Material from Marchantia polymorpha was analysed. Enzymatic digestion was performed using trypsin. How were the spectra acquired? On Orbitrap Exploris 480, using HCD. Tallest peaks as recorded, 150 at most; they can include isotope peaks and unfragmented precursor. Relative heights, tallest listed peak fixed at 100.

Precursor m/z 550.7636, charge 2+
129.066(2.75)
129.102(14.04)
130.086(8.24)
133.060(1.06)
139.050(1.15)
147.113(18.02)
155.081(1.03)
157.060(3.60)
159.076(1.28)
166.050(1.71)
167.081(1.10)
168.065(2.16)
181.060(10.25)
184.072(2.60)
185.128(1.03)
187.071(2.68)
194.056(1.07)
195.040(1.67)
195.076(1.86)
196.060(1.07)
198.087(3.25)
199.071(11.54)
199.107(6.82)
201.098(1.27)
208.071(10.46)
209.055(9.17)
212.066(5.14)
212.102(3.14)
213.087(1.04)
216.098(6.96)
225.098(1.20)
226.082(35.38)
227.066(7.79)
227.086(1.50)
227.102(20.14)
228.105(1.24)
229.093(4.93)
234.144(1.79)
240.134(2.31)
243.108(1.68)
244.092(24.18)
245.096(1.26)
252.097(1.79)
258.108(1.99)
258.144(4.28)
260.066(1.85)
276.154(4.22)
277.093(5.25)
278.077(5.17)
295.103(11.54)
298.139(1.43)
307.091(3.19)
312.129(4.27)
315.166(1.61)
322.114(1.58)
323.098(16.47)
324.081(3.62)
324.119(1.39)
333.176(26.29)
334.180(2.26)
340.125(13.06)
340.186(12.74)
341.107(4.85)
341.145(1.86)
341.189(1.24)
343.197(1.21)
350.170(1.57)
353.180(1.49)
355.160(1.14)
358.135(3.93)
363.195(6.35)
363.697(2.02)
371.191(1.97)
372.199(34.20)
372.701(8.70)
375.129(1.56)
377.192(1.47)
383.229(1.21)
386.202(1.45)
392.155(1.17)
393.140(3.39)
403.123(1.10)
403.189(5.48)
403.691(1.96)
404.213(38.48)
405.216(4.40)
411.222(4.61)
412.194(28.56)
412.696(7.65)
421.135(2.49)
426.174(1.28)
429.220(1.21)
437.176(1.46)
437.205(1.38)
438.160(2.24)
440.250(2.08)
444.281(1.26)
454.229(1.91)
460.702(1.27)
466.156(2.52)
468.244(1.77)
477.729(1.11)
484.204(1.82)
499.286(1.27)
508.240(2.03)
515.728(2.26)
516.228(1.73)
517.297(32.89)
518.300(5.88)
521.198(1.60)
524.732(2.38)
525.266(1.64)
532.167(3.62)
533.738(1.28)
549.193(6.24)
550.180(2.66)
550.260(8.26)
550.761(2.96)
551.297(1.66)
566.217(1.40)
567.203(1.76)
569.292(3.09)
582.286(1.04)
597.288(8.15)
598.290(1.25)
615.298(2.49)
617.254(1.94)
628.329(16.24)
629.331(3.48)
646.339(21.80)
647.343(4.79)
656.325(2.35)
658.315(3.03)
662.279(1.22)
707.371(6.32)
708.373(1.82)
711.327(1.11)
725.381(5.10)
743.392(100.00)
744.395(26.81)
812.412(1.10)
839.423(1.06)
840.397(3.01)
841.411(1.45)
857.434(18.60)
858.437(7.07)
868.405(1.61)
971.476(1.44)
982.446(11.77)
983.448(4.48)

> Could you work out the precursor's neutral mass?
Result 1099.513 Da; calc: (m/z − 1.00728) × 2.

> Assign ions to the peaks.
y7 743.39; y4 404.21; b2-H2O 226.08; y7 2+ 372.20; y5 517.30; y7 iso1 744.40; y3 333.18; b2 244.09; y6 646.34; internal PE 227.10; y8 857.43; y1 147.11; y6-H2O 628.33; y1-H2O 129.10; b3-H2O 340.13; internal PEL 340.19; y7 2+ iso1 372.70; y1-NH3 130.09; internal PELAGE 597.29; b2-NH3 227.07; y8 iso1 858.44; a2 216.10; internal PE-CO 199.11; y7-H2O 2+ 363.20; y5 iso1 518.30; y7-H2O 725.38; internal NN 229.09; b3-NH3 341.11; y6 iso1 647.34; internal PELA 411.22; y4 iso1 405.22; y2-H2O 258.14; y2 276.15; b3 358.14; y6-H2O iso1 629.33; internal NP 212.10; p 2+ 550.76; internal AG 129.07; internal GE 187.07; y3 iso1 334.18; b4-NH3 438.16; y7-H2O 2+ iso1 363.70; internal AGE 258.11; internal ELAG 371.19; internal NPEL 454.23; internal NPE 341.15; internal PELAG 468.24; b5-NH3 567.20; y3-H2O 315.17; b2-H2O iso1 227.09; b4-H2O 437.18; y4-H2O 386.20; y9 971.48; b5-H2O 566.22; internal GE-CO 159.08; y5-H2O 499.29; internal NN-CO 201.10; b2 iso1 245.10; internal PELAGE iso1 598.29; internal PE iso1 228.11; internal PEL iso1 341.19; y8 2+ 429.22; y9-NH3 2+ 477.73; y8-H2O 839.42; internal LA 185.13

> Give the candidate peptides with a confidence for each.
* ENNPELAGEK	firm, 99%

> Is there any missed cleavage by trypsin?
None present.